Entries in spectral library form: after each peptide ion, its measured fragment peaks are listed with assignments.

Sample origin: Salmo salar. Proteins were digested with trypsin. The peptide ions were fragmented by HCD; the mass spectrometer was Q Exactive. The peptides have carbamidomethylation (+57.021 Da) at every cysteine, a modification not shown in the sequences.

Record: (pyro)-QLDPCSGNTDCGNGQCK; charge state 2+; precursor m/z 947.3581
101.071 6 immonium Q
115.086 91
129.102 20 y1-H2O+
130.086 22 y1-NH3+
133.043 27 immonium C(cam)
147.112 25 y1+
167.081 37
175.119 7
197.127 7 a2+
199.070 6
213.086 8
221.940 6
226.119 8
230.094 52
230.114 8
236.101 13
254.113 30
258.089 100
272.106 6
289.131 7 y2-H2O+
307.143 77 y2+
317.126 18
340.150 9 b3+
345.122 25 internal PCS
373.113 10
384.131 10
393.120 6
417.192 10 y3-H2O+
418.178 13 y3-NH3+
437.203 27 b4+
454.228 25
471.167 6
475.187 6
489.219 8
492.223 45 y4+
500.152 9
506.222 12
516.185 20 internal PCSGN
593.251 10
606.260 13 y5+
663.291 34 y6+
691.750 7
715.233 10
723.913 41
732.254 10
760.271 11
768.779 12 y14-H2O++
769.268 12 y14-NH3++
769.772 23
777.789 41 y14++
778.285 45 y14++ isotope
806.280 11 y7-NH3+
823.319 33 y7+
869.380 14
938.347 26 y8+
1039.380 20 y9+
1136.383 9
1147.196 6
1153.421 9 y10+
1210.436 23 y11+
1213.423 7 b11-H2O+
1280.449 16 y12-NH3+
1297.464 23
1426.520 8
ID confidence: 99%